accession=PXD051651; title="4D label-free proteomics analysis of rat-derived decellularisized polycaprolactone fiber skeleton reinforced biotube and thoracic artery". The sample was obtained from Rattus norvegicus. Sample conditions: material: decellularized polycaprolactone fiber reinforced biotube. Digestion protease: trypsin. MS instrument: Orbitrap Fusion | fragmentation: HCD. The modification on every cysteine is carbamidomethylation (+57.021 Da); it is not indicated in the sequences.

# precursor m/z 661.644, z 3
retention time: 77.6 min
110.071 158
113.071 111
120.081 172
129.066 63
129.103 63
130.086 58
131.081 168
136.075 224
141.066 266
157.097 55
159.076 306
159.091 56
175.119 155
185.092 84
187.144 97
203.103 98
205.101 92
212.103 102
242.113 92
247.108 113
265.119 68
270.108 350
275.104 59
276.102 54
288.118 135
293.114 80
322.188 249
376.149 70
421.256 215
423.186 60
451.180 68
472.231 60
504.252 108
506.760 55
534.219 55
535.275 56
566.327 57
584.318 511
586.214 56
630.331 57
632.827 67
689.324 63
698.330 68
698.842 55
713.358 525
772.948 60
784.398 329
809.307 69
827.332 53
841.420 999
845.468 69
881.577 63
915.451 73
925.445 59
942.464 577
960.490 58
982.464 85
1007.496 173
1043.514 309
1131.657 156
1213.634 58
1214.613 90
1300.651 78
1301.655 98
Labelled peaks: 841.420 (y7), 942.464 (y8), 713.358 (y5), 584.318 (y4), 270.108 (b3-H2O), 784.398 (y6), 1043.514 (y9), 159.076 (b2), 141.066 (b2-H2O), 322.188 (y2), 136.075 (imm Y), 421.256 (y3), 120.081 (imm F), 131.081 (a2), 175.119 (y1), 288.118 (b3), 247.108 (internal YT-H2O), 203.103 (internal TT), 1301.655 (y12 13C), 185.092 (internal TT-H2O), 293.114 (internal EY), 1300.651 (y12), 809.307 (b8-H2O), 265.119 (internal YT), 451.180 (b4), 129.066 (internal GA), 423.186 (a4), 275.104 (internal EY-H2O), 925.445 (y8-NH3), 534.219 (b5-H2O), 276.102 (internal MSG)
Candidates:
1. GTEYTMSGLTTGAEYVFR	confident
Calculated mass: 1981.9091 Da; Bond coverage: 13 of 17; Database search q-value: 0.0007; Protein match: Titin (Ttn, A0A8I5ZUN3); Protein positions: 26464-26481; Taxon: Rattus norvegicus; Observed mass: 1981.910 Da; Order not shown by the fragments: G1-T2, T5-M6, S7-L9